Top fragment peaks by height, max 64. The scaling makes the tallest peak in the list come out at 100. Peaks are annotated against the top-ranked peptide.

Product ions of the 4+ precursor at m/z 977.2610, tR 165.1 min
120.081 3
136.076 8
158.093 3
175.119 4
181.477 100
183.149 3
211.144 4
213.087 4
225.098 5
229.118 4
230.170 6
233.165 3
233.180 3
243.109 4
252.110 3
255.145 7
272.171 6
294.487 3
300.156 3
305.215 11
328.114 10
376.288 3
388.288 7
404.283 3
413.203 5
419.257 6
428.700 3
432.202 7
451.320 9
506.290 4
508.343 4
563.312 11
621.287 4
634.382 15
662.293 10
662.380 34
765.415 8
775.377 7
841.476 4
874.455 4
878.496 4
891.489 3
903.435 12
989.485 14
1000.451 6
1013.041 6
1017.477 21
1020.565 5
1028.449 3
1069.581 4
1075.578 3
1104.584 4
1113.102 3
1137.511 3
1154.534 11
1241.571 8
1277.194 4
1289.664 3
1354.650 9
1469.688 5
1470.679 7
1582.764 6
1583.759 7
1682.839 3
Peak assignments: 175.119 is y1 | 272.171 is y2 | 432.202 is y3 | 662.293 is y5 | 775.377 is y6 | 903.435 is y7 | 1017.477 is y8 | 1154.534 is y9 | 1241.571 is y10 | 621.287 is y10++ | 1354.650 is y11 | 1469.688 is y12 | 1582.764 is y13 | 419.257 is b1 | 506.290 is b2 | 563.312 is b3 | 662.380 is b4 | 874.455 is b6 | 989.485 is b7 | 841.476 is b10++ | 1013.041 is b13++ | 1069.581 is b14++ | 1113.102 is b15++ | 158.093 is y1-NH3 | 255.145 is y2-NH3 | 1000.451 is y8-NH3 | 1137.511 is y9-NH3 | 1104.584 is b15-NH3++ | 634.382 is a4 | 213.087 is int PD | 225.098 is int SH | 229.118 is int DI | 243.109 is int NQ | 252.110 is int HN | 328.114 is int PDD | 1020.565 is int PDDIFK(tmtpro) | 120.081 is F immonium | 305.215 is intact tag | 1470.679 is y12 isotope | 1583.759 is y13 isotope
Ranking: {"(tmtpro)-NSGVPDDIFK(tmtpro)LDDLSVLDLSHNQLTEC(cam)PR": "very strong"}
Mods: a TMTpro tag on the N-terminus, a TMTpro tag on K10 and carbamidomethylation on C27
Chemical formula: C157[13C]14H275N41[15N]4O56S
Calculated mass: 3905.0126 Da
Matched intensity: 60%
Cleavages seen: 22 of 28
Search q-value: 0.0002

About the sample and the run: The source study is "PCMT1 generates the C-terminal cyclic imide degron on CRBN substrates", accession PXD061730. The study covers Homo sapiens and Mus musculus. Recorded for this sample: run type: fraction series; material: hippocampus; tmt channels: wild type and Crbn knockout mice (4 each); fraction: 10. The enzyme used for digestion was trypsin. Data were collected with HCD fragmentation on Orbitrap Eclipse.